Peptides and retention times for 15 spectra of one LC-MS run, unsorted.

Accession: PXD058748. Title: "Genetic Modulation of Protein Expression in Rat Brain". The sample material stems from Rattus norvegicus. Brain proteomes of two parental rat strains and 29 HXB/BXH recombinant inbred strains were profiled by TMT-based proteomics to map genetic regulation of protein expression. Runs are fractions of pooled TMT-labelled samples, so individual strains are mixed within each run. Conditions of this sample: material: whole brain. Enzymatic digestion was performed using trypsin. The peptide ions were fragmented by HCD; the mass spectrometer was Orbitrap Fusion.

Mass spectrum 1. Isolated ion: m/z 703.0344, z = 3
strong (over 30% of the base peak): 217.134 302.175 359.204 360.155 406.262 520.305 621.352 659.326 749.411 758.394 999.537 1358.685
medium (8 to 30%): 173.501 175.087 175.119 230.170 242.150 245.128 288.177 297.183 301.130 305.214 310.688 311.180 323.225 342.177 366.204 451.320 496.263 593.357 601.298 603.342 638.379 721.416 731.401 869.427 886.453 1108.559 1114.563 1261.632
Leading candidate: [TMTpro]-TNTQPFDLQVYHPSR (firm, 99%)
Peak labels: 175.119 y1 | 217.134 internal PF-CO | 242.150 internal LQ | 245.128 internal PF | 301.130 internal YH | 305.214 tag ion | 342.177 y3-NH3 | 359.204 y3 | 360.155 internal PFD | 406.262 b1 | 496.263 y4 | 520.305 b2 | 593.357 a3 | 601.298 internal PFDLQ | 603.342 b3-H2O | 621.352 b3 | 659.326 y5 | 721.416 a4 | 731.401 b4-H2O | 749.411 b4 | 758.394 y6 | 869.427 y7-NH3 | 886.453 y7 | 999.537 y8 | 1108.559 b7 | 1114.563 y9 | 1261.632 y10 | 1358.685 y11
Recorded at 55.3 min

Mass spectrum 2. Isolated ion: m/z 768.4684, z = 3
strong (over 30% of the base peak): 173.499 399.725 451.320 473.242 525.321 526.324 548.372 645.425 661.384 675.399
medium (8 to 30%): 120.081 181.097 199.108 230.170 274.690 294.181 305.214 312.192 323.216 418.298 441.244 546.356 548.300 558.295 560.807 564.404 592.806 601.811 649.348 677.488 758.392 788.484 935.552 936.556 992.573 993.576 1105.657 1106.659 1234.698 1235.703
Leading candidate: [TMTpro]-LQELFGLEPTIIPPK[TMTpro] (firm, 99%)
Peak labels: 120.081 imm(F) | 181.097 internal PT-H2O | 199.108 internal PT | 274.690 y2^2+ | 294.181 internal PTI-H2O | 305.214 tag ion | 312.192 internal PTI | 323.216 y3^2+ | 418.298 b1 | 451.320 y1 | 546.356 b2 | 548.372 y2 | 645.425 y3 | 675.399 b3 | 788.484 b4 | 935.552 b5 | 936.556 b5 M+1 | 992.573 b6 | 993.576 b6 M+1 | 1105.657 b7 | 1234.698 b8
Recorded at 98.6 min

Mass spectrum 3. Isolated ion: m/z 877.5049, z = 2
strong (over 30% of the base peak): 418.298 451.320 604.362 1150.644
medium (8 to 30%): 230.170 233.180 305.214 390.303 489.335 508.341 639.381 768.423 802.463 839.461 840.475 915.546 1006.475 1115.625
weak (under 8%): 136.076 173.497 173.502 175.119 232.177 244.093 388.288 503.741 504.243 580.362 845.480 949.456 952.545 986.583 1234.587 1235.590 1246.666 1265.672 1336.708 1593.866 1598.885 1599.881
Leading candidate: [TMTpro]-IADPTLAEMGK[TMTpro] (firm, 99%)
Peak labels: 305.214 tag ion | 390.303 a1 | 418.298 b1 | 451.320 y1 | 489.335 b2 | 508.341 y2 | 604.362 b3 | 639.381 y3 | 768.423 y4 | 802.463 b5 | 839.461 y5 | 915.546 b6 | 952.545 y6 | 986.583 b7 | 1115.625 b8 | 1150.644 y8 | 1246.666 b9 | 1265.672 y9 | 1336.708 y10
Probable co-eluting peptide: [TMTpro]-NETGGGEGVEVLVNEPYEK[TMTpro] (3+), giving 580.362 y2 | 840.475 y4 | 949.456 b7 | 1006.475 b8 | 1234.587 b10
Recorded at 69.1 min

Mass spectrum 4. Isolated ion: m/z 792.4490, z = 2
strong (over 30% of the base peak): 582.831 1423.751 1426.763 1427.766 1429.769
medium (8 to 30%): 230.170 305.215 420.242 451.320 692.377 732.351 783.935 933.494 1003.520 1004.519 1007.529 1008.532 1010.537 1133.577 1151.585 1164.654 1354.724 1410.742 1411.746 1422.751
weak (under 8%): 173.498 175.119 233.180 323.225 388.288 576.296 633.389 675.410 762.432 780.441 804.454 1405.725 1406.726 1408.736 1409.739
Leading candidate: [TMTpro]-DVREEAEK[TMTpro] (firm, 99%)
Peak labels: 305.215 tag ion | 420.242 b1 | 451.320 y1 | 582.831 y7^2+ | 633.389 y3-H2O | 675.410 b3 | 762.432 y4-H2O | 780.441 y4 | 783.935 precursor-NH3^2+ | 804.454 b4 | 933.494 b5 | 1133.577 b7 | 1164.654 y7
Recorded at 17.7 min

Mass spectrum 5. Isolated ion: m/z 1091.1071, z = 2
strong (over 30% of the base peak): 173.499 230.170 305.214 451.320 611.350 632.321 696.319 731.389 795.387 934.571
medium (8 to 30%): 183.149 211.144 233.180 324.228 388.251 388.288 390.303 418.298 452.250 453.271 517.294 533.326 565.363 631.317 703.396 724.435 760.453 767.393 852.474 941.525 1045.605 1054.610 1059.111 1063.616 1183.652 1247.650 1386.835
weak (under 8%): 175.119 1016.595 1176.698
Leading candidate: [TMTpro]-M[Oxidation]EDVPLLEPLIC[Carbamidomethyl]K[TMTpro] (firm, 99%)
Peak labels: 183.149 internal PL-CO | 211.144 internal PL | 305.214 tag ion | 324.228 internal PLL | 451.320 y1 | 452.250 b1 | 453.271 internal PLLE | 517.294 b2-CH4SO | 611.350 y2 | 632.321 b3-CH4SO | 696.319 b3 | 724.435 y3 | 731.389 b4-CH4SO | 767.393 a4 | 795.387 b4 | 934.571 y5 | 941.525 b6-CH4SO | 1045.605 y6-H2O | 1054.610 b7-CH4SO | 1059.111 precursor-CH4SO^2+ | 1063.616 y6 | 1176.698 y7 | 1183.652 b8-CH4SO | 1247.650 b8 | 1386.835 y9
Recorded at 94.1 min

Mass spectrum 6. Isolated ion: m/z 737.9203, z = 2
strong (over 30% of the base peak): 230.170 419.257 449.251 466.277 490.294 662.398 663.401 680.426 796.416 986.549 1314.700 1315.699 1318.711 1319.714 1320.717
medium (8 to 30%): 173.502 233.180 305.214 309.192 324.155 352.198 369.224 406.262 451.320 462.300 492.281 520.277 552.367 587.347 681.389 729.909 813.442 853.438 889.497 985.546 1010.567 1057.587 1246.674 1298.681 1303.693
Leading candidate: [TMTpro]-NAPPEPVPPPR (firm, 99%)
Peak labels: 305.214 tag ion | 324.155 internal PPE | 352.198 y3-NH3 | 369.224 y3 | 419.257 b1 | 449.251 y4-NH3 | 462.300 a2 | 466.277 y4 | 490.294 b2 | 520.277 y10-NH3^2+ | 587.347 b3 | 662.398 y6 | 796.416 b5-NH3 | 813.442 b5 | 985.546 y9
Recorded at 27.4 min

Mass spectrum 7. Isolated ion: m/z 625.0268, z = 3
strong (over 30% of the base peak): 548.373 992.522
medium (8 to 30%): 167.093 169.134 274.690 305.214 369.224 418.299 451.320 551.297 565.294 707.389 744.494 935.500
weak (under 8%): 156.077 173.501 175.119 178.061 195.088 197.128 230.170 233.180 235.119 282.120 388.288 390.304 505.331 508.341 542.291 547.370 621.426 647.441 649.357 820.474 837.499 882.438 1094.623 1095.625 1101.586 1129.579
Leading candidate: [TMTpro]-ISSDLDGHPVPK[TMTpro] (firm, 99%)
Peak labels: 167.093 internal GH-CO | 169.134 internal PV-CO | 195.088 internal GH | 197.128 internal PV | 235.119 internal HP | 274.690 y2^2+ | 305.214 tag ion | 390.304 a1 | 418.299 b1 | 451.320 y1 | 505.331 b2 | 548.373 y2 | 565.294 b8^2+ | 647.441 y3 | 707.389 b4 | 744.494 y4 | 820.474 b5 | 935.500 b6 | 992.522 b7 | 1101.586 a8 | 1129.579 b8
Recorded at 46.3 min

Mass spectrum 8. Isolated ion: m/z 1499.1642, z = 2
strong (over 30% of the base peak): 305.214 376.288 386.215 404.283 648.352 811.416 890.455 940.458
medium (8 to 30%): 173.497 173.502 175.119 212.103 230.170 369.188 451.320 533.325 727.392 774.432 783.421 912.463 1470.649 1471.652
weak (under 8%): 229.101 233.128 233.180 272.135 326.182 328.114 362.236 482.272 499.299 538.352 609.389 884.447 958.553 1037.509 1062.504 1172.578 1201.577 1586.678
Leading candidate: [TMTpro]-VEDYEPYPDDGMGYGDYPMLPNR (firm, 99%)
Peak labels: 175.119 y1 | 212.103 internal PN | 229.101 internal PM | 272.135 y2-NH3 | 305.214 tag ion | 328.114 internal PDD | 369.188 y3-NH3 | 376.288 a1 | 386.215 y3 | 404.283 b1 | 482.272 y4-NH3 | 499.299 y4 | 533.325 b2 | 648.352 b3 | 727.392 y6 | 783.421 a4 | 811.416 b4 | 890.455 y7 | 912.463 a5 | 940.458 b5 | 1037.509 b6 | 1062.504 y9 | 1470.649 y13 | 1471.652 y13 M+1
Recorded at 85.9 min

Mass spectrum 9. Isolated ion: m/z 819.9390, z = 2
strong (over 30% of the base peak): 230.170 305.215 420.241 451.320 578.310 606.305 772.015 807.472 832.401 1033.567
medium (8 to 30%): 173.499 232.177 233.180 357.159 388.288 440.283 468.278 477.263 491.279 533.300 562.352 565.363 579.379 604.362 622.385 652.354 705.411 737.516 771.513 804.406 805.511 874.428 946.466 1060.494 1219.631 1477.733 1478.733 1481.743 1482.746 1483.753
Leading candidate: [TMTpro]-DGEPEPMQK[TMTpro] (firm, 99%)
Peak labels: 305.215 tag ion | 357.159 internal PMQ | 420.241 b1 | 451.320 y1 | 477.263 b2 | 562.352 y2-NH3 | 578.310 a3 | 579.379 y2 | 606.305 b3 | 804.406 a5 | 807.472 y4 | 832.401 b5 | 1033.567 y6 | 1060.494 b7 | 1219.631 y8
Recorded at 27.5 min

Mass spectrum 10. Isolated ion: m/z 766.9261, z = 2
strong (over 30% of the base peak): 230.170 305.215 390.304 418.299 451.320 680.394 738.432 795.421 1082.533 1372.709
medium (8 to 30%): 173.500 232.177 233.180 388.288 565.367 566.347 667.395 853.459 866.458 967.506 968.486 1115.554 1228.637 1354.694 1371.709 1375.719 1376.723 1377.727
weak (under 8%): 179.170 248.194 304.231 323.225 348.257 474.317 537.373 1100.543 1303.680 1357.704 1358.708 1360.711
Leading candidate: [TMTpro]-LFDDATDK[TMTpro] (firm, 99%)
Peak labels: 305.215 tag ion | 390.304 a1 | 418.299 b1 | 451.320 y1 | 537.373 a2 | 565.367 b2 | 566.347 y2 | 667.395 y3 | 680.394 b3 | 738.432 y4 | 795.421 b4 | 853.459 y5 | 866.458 b5 | 967.506 b6 | 968.486 y6 | 1082.533 b7 | 1115.554 y7
Recorded at 57.2 min

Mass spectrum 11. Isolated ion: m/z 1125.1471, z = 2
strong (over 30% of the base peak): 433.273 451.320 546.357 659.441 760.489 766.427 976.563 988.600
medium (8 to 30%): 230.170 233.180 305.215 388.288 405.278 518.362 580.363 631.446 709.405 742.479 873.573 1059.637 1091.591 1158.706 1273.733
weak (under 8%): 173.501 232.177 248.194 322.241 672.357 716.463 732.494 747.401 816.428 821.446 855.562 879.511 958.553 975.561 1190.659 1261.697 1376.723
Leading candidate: [TMTpro]-QLLTLDAVDPLGEEK[TMTpro] (firm, 99%)
Peak labels: 305.215 tag ion | 405.278 a1 | 433.273 b1 | 451.320 y1 | 518.362 a2 | 546.357 b2 | 580.363 y2 | 631.446 a3 | 659.441 b3 | 709.405 y3 | 732.494 a4 | 742.479 b4-H2O | 760.489 b4 | 766.427 y4 | 855.562 b5-H2O | 873.573 b5 | 879.511 y5 | 958.553 y6-H2O | 976.563 y6 | 988.600 b6 | 1059.637 b7 | 1091.591 y7 | 1158.706 b8 | 1190.659 y8 | 1261.697 y9 | 1273.733 b9 | 1376.723 y10
Recorded at 93.0 min

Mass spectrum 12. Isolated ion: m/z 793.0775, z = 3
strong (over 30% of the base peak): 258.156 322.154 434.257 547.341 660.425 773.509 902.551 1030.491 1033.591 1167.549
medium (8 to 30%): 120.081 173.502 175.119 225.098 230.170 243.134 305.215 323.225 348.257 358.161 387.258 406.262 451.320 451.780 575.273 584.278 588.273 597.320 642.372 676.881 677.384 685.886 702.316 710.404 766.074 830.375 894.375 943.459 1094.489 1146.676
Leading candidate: [TMTpro]-EILLEMIHSIQNSQDM[Oxidation]R (firm, 99%)
Peak labels: 175.119 y1 | 225.098 internal HS | 243.134 internal LE | 258.156 y2-CH4SO | 305.215 tag ion | 322.154 y2 | 406.262 a1 | 434.257 b1 | 547.341 b2 | 588.273 y5-CH4SO | 642.372 b8^2+ | 660.425 b3 | 676.881 b9-H2O^2+ | 677.384 b9-H2O^2+ M+1 | 685.886 b9^2+ | 702.316 y6-CH4SO | 773.509 b4 | 830.375 y7-CH4SO | 894.375 y7 | 902.551 b5 | 943.459 y8-CH4SO | 1030.491 y9-CH4SO | 1033.591 b6 | 1094.489 y9 | 1146.676 b7 | 1167.549 y10-CH4SO
Recorded at 97.6 min

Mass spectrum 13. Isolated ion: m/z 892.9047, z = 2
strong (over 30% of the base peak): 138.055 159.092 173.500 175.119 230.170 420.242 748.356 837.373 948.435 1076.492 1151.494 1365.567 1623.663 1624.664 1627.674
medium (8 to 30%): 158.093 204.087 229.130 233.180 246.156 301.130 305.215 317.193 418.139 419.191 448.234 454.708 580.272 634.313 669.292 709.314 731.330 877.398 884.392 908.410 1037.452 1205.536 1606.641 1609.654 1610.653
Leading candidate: [TMTpro]-DC[Carbamidomethyl]EQAENWMAAR (firm, 99%)
Peak labels: 158.093 y1-NH3 | 159.092 imm(W) | 175.119 y1 | 229.130 y2-NH3 | 246.156 y2 | 301.130 internal NW | 305.215 tag ion | 317.193 y3 | 418.139 internal C[Carbamidomethyl]EQ | 420.242 b1 | 448.234 y4 | 580.272 b2 | 634.313 y5 | 709.314 b3 | 731.330 y6-NH3 | 748.356 y6 | 837.373 b4 | 877.398 y7 | 884.392 precursor-NH3^2+ | 908.410 b5 | 948.435 y8 | 1037.452 b6 | 1076.492 y9 | 1151.494 b7 | 1205.536 y10 | 1365.567 y11
Recorded at 44.5 min

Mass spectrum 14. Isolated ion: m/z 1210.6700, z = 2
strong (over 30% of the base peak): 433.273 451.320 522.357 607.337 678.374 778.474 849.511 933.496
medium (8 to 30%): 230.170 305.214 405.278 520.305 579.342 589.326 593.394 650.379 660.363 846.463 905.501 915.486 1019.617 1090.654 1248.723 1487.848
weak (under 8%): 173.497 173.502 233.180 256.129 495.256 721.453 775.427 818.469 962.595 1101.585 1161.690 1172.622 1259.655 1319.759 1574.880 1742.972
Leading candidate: [TMTpro]-QSSAPASPAASAAGLAGQAAK[TMTpro] (firm, 99%)
Peak labels: 256.129 internal SAP | 305.214 tag ion | 405.278 a1 | 433.273 b1 | 451.320 y1 | 495.256 internal PASPAA | 520.305 b2 | 522.357 y2 | 579.342 a3 | 589.326 b3-H2O | 593.394 y3 | 607.337 b3 | 650.379 a4 | 660.363 b4-H2O | 678.374 b4 | 721.453 y4 | 775.427 b5 | 778.474 y5 | 818.469 a6 | 846.463 b6 | 849.511 y6 | 905.501 a7 | 915.486 b7-H2O | 933.496 b7 | 962.595 y7 | 1019.617 y8 | 1090.654 y9 | 1101.585 b9 | 1161.690 y10 | 1172.622 b10 | 1248.723 y11 | 1259.655 b11 | 1319.759 y12 | 1487.848 y14 | 1574.880 y15 | 1742.972 y17
Recorded at 48.8 min

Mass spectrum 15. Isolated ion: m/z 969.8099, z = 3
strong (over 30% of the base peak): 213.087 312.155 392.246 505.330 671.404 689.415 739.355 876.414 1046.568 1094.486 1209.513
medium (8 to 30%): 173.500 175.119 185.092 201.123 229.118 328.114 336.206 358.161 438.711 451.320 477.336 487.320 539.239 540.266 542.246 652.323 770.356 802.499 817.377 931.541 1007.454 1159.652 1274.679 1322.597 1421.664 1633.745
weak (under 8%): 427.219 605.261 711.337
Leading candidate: [TMTpro]-SLPSLEDIDPDVLDSMHSLGC[Carbamidomethyl]FR (firm, 99%)
Peak labels: 175.119 y1 | 185.092 internal PS | 201.123 internal SL | 213.087 internal DP | 229.118 internal DI | 312.155 internal PDV | 328.114 internal DPD | 358.161 internal LED | 392.246 b1 | 427.219 internal PSLE | 438.711 y7^2+ | 477.336 a2 | 487.320 b2-H2O | 505.330 b2 | 539.239 y4 | 540.266 internal PDVLD | 542.246 internal PSLED | 605.261 y10^2+ | 652.323 y5 | 671.404 b4-H2O | 689.415 b4 | 711.337 y12^2+ | 739.355 y6 | 802.499 b5 | 817.377 y14^2+ | 876.414 y7 | 931.541 b6 | 1007.454 y8 | 1046.568 b7 | 1094.486 y9 | 1159.652 b8 | 1209.513 y10 | 1274.679 b9 | 1322.597 y11 | 1421.664 y12 | 1633.745 y14
Recorded at 95.8 min